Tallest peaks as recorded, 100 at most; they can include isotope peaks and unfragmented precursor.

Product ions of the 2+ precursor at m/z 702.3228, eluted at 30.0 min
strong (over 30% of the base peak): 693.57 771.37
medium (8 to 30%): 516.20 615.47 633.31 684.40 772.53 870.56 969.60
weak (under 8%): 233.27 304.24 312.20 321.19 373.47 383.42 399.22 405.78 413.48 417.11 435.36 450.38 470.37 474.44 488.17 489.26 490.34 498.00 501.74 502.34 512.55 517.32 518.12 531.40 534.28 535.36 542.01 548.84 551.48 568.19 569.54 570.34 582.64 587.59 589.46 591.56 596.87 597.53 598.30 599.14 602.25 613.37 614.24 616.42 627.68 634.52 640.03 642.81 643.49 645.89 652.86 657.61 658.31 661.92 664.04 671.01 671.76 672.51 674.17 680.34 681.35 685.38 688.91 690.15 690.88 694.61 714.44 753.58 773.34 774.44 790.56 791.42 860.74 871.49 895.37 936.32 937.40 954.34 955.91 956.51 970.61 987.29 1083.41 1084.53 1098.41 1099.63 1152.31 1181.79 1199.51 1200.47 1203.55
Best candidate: GM[Oxidation]TEVVGTYESSK
Reliability: high, 99%
PTMs: oxidation on M2; Chemical formula: C58H94N14O24S; Calculated monoisotopic mass: 1402.6286 Da; Error: +1.7 ppm; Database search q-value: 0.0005; Taxon: Butyrivibrio fibrisolvens; Neutral mass: 1402.631 Da; Order not shown by the fragments: G1-M2, T3-E4, S11-K13
Peak assignments: 693.57 (p-H2O^2+), 771.37 (y7), 870.56 (y8), 615.47 (b6-H2O), 633.31 (b6), 969.60 (y9), 516.20 (b5-H2O), 772.53 (y7 isotope), 871.49 (y8 isotope), 970.61 (y9 isotope), 1199.51 (y11), 321.19 (y3), 714.44 (y6), 534.28 (b5), 1200.47 (y11 isotope), 690.15 (b7), 613.37 (y5), 450.38 (y4), 1083.41 (b10), 435.36 (b4), 672.51 (b7-H2O), 954.34 (b9), 417.11 (b4-H2O), 1084.53 (b10 isotope), 535.36 (b5 isotope), 614.24 (y5 isotope), 616.42 (b6-H2O isotope), 517.32 (b5-H2O isotope)

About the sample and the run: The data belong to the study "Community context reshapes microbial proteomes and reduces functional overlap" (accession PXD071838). The digest was prepared with trypsin. Peptides were fragmented with CID. Fragments were measured at unit resolution, so match them within 0.5 m/z.